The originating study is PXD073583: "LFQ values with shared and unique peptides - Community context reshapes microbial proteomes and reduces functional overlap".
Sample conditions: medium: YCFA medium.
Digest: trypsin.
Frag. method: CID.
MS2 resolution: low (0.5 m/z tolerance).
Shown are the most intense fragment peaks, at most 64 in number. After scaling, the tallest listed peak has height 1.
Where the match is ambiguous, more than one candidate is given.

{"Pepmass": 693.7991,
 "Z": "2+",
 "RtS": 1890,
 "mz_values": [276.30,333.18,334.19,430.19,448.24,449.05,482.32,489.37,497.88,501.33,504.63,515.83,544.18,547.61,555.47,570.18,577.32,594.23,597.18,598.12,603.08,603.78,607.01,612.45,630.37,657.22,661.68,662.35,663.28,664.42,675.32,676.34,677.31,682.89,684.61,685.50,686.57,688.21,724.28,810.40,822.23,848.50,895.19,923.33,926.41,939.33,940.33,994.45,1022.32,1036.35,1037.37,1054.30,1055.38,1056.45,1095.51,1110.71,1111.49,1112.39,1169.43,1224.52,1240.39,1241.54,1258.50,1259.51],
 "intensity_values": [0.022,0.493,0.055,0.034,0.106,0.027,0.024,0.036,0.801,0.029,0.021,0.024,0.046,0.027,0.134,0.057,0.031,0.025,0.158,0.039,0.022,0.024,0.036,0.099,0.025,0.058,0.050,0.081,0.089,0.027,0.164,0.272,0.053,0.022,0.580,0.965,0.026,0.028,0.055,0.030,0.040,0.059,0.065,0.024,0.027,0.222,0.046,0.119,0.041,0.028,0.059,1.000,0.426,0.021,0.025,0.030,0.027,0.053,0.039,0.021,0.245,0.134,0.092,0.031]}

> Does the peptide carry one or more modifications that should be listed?
No modifications to list.

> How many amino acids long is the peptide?
The peptide has 11 residues.

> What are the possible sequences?
YNDNRFEDGEK 99%

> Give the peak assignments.
y3	333.18
y4	448.24
y5	577.32
y6	724.28
y8	994.45
y8²⁺	497.88
y9²⁺	555.47
y10²⁺	612.45
b5	663.28
b6	810.40
b7	939.33
b8	1054.30
b10	1240.39
y4-H2O	430.19
b8-H2O	1036.35
b8-NH3	1037.37
prec-H2O²⁺	684.61
y4 iso1	449.05
b5 iso1	664.42
b7 iso1	940.33
b8 iso1	1055.38
b10 iso1	1241.54

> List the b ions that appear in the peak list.
b5, b6, b7, b8 and b10.

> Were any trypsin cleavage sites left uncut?
Uncut after R5; total 1.